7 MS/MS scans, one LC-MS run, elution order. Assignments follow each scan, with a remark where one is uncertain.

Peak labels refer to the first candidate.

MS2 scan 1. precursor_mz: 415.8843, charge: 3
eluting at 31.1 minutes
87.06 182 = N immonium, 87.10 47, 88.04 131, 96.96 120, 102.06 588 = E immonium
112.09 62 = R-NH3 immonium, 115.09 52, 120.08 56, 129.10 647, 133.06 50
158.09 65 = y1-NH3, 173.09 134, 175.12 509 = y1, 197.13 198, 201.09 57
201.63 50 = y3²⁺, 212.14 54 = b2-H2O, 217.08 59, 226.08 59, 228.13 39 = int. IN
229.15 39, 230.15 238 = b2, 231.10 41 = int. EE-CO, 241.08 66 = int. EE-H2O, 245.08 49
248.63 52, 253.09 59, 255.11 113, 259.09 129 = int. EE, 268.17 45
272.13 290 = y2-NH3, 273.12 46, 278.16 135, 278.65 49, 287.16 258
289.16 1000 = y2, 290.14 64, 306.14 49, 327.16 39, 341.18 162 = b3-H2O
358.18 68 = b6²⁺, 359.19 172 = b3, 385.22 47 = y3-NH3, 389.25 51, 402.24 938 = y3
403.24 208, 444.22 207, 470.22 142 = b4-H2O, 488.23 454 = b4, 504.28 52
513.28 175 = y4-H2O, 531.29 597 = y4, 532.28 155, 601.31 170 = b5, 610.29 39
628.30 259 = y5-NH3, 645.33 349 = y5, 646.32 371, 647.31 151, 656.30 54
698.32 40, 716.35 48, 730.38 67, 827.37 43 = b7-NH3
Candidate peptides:
  TKEEINELNR | secure, 99%

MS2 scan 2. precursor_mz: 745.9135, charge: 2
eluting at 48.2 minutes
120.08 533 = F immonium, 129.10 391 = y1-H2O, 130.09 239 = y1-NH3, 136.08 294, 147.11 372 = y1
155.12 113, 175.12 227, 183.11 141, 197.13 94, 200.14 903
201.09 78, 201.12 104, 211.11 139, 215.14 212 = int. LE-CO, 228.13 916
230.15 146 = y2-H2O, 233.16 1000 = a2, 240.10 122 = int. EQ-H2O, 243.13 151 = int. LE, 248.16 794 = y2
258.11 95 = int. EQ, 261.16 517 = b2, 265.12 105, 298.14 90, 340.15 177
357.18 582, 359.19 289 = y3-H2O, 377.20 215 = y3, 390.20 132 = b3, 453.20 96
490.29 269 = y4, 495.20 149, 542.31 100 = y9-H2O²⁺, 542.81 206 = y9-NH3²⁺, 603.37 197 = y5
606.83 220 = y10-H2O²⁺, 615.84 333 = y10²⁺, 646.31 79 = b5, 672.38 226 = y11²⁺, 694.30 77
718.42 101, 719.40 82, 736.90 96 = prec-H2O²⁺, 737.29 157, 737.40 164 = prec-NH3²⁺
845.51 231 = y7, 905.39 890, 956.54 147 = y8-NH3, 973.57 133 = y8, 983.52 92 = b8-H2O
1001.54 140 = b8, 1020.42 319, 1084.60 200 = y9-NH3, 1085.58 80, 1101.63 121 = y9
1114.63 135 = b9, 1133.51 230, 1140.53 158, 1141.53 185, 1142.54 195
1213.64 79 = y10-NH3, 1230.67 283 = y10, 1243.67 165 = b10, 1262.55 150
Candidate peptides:
  FLEQQNKLLETK | secure, 99%

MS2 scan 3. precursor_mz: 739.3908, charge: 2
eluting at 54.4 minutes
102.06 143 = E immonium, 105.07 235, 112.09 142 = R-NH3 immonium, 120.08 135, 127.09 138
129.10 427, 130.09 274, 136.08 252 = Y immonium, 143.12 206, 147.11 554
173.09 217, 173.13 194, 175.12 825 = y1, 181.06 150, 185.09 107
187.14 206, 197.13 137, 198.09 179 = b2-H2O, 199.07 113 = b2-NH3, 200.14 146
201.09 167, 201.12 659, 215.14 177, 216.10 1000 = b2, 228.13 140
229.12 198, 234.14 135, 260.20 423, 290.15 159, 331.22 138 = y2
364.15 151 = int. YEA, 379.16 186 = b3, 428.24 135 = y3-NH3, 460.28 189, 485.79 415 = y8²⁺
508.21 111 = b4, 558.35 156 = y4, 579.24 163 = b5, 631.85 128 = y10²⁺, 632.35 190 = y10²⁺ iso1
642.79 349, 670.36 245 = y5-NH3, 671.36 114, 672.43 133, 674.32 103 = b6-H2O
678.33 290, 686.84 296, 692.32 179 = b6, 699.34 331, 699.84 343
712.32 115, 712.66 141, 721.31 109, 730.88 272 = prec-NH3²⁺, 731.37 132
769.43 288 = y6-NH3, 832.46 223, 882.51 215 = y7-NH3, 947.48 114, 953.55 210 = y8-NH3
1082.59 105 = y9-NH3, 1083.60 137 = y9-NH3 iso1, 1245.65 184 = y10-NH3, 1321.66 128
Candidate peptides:
  SQYEALVEINRR | secure, 99%

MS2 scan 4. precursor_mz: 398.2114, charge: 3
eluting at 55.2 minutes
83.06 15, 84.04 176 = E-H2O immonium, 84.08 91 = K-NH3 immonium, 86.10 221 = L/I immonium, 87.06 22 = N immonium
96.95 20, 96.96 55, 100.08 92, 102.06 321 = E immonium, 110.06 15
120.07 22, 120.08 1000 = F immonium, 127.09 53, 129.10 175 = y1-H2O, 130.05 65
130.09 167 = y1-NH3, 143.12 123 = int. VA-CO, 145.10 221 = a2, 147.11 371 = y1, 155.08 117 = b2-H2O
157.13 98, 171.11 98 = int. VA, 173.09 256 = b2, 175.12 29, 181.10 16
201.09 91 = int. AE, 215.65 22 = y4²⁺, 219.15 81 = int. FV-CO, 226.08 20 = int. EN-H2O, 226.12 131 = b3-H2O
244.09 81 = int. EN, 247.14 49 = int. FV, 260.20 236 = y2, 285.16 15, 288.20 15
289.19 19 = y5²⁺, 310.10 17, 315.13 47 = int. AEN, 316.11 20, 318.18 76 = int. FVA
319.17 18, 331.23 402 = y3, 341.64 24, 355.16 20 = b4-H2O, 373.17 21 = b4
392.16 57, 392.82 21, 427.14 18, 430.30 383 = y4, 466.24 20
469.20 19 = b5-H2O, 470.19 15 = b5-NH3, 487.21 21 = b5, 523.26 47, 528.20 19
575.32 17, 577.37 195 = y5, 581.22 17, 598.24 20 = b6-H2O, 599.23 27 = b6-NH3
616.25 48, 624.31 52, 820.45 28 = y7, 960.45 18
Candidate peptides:
  ATAENEFVALK | favoured, 75%
  TAAENEFVALK | outside chance, 15%
More than one sequence is compatible with the scan.

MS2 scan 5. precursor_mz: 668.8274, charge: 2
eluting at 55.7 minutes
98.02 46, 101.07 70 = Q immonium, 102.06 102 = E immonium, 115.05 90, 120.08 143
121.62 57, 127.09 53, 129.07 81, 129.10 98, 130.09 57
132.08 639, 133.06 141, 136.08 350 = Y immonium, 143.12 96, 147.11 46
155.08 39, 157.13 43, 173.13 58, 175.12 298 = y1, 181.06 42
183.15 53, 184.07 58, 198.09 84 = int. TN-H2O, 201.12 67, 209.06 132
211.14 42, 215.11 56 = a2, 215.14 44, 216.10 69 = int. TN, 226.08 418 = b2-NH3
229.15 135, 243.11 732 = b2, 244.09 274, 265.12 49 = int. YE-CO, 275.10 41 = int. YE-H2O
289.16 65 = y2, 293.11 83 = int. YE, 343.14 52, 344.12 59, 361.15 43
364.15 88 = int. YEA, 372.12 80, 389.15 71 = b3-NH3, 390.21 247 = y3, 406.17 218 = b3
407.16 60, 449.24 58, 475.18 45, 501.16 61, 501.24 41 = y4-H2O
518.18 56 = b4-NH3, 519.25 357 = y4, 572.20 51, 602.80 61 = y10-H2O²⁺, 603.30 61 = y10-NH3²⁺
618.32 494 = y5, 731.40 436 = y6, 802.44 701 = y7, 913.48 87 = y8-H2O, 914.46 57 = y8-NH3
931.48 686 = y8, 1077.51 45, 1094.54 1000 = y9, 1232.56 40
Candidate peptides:
  NQYEALVETNR | secure, 99%

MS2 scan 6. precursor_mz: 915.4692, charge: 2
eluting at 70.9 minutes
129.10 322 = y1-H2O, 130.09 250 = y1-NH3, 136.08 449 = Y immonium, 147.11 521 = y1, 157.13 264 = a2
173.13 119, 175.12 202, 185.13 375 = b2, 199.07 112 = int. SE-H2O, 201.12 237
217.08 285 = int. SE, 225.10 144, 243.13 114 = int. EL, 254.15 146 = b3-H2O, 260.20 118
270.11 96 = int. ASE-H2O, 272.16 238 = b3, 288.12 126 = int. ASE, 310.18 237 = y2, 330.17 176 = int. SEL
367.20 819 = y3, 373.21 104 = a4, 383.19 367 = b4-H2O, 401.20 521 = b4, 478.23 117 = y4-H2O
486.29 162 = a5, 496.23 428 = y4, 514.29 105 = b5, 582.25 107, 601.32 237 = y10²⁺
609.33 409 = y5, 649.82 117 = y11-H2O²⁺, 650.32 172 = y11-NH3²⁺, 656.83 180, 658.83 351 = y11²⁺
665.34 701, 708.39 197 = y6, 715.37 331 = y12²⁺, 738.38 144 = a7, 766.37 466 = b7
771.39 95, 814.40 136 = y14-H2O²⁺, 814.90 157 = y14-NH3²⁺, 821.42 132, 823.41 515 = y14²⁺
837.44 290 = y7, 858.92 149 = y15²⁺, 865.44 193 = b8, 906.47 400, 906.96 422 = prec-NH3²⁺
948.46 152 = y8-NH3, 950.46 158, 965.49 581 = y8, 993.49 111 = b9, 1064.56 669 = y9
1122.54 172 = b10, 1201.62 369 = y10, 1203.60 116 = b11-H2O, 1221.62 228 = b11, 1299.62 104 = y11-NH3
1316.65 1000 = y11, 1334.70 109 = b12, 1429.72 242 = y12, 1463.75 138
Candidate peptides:
  LASELDHVQEVLEGYK | secure, 99%

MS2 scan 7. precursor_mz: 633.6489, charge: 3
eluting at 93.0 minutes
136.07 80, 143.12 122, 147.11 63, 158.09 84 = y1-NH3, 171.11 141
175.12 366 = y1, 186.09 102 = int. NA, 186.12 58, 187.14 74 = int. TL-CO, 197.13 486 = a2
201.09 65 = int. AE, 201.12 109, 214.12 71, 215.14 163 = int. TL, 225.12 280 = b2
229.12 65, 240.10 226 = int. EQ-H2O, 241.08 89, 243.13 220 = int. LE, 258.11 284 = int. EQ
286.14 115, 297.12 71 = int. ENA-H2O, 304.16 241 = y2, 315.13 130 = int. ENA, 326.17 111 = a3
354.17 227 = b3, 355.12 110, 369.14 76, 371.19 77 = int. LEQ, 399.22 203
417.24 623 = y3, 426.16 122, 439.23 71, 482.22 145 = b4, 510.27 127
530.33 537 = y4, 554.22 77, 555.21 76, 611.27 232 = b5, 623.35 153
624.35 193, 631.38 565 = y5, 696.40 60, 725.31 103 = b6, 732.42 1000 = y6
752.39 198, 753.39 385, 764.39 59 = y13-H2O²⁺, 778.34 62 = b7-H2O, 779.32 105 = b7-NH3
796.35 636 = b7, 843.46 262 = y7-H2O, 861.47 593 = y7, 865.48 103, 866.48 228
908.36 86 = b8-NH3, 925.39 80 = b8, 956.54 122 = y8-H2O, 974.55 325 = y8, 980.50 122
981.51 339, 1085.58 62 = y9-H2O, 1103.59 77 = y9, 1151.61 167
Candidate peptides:
  (pyro)-QLEQENAELETTLLER | secure, 99%
Looks chimeric with: LGLDIEIATYR (2+, m/z 632.35): b2 171.11, b4 399.22, y3 439.23, y4 510.27, y5 623.35, y6 752.39, y7 865.48, y8 980.50

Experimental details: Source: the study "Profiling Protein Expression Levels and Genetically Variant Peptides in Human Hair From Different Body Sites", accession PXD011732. Sample from Homo sapiens. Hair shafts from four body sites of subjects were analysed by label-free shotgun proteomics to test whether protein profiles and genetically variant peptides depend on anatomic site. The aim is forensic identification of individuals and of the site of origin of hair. Cleaved with trypsin. Data were collected with HCD fragmentation on Q Exactive.